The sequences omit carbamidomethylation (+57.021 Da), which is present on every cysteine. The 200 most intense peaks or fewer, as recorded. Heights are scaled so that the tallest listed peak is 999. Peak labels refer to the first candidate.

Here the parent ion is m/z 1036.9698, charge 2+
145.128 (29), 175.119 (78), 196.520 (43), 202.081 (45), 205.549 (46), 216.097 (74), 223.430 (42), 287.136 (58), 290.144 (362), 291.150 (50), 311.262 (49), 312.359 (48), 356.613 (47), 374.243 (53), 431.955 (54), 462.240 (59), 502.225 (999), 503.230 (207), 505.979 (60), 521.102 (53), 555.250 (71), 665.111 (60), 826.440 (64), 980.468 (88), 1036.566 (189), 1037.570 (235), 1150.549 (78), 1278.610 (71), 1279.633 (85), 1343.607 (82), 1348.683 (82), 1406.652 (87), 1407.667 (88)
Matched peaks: {"175.119": "y1+ +R", "290.144": "y2+ +D", "502.225": "y4+ +PD", "980.468": "y8+", "216.097": "b3+ +SAG", "287.136": "b4+ +A", "1150.549": "y10-CH4SO+", "1278.610": "y12-CH4SO+", "291.150": "y2+ 13C", "503.230": "y4+ 13C"}
Ranked matches:
* SAGATSQQGASFFM[Oxidation]AIPDDR, 0.90
Modified residues: oxidation on M14; Elemental formula: C87H133N25O32S; Calculated monoisotopic mass: 2071.9269 Da; Precursor mass error: -0.9 ppm; Cleavages seen: 6 of 19; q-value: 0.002; Source protein: Type II secretion system protein GspD (B9G79_10885, A0A1Z3N9B1); Residues: 310-329; Residues whose order the peaks leave open: S1-G3, T5-F12, F13-I16, P17-D18

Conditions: Recorded for this sample: organism: Bdellovibrio bacteriovorus; material: cells; extract: whole cell extract; method: Q Exactive, HCD, 120 min gradient. Enzyme used for proteolysis: trypsin. Fragmentation | HCD.